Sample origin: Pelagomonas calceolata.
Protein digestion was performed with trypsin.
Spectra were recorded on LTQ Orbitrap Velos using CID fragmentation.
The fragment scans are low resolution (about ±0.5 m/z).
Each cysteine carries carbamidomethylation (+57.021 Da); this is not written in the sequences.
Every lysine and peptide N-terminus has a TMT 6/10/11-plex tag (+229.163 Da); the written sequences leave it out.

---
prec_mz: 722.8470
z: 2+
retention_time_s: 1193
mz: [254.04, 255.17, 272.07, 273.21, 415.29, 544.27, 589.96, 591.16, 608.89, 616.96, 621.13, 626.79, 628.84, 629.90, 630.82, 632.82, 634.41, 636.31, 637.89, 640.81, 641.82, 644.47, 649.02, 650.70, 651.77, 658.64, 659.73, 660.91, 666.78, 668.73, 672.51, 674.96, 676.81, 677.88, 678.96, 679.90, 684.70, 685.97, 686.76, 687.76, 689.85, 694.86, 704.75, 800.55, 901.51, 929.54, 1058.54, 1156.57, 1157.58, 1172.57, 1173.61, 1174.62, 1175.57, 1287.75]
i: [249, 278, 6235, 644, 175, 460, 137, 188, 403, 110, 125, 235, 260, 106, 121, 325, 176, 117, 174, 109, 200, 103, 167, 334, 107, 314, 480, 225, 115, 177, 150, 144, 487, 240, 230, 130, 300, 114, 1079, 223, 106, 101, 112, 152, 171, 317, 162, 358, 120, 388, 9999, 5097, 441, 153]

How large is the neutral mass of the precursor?
Result 1443.679 Da; calc: (m/z − 1.00728) × 2.

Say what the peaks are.
  254.04 y2-H2O
  255.17 y2-NH3
  272.07 y2
  544.27 b3
  929.54 b6
  1156.57 b8-NH3
  1157.58 b8-NH3 M+1
  1173.61 b8
  1174.62 b8 M+1

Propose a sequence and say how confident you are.
* NAEQQEEDPR: 99%

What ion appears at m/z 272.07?
Identity of m/z 272.07: y2 - the last 2 residues (PR), charge 1+.

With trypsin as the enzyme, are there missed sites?
There are none.

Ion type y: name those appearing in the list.
y2.

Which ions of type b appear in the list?
b3, b6 and b8.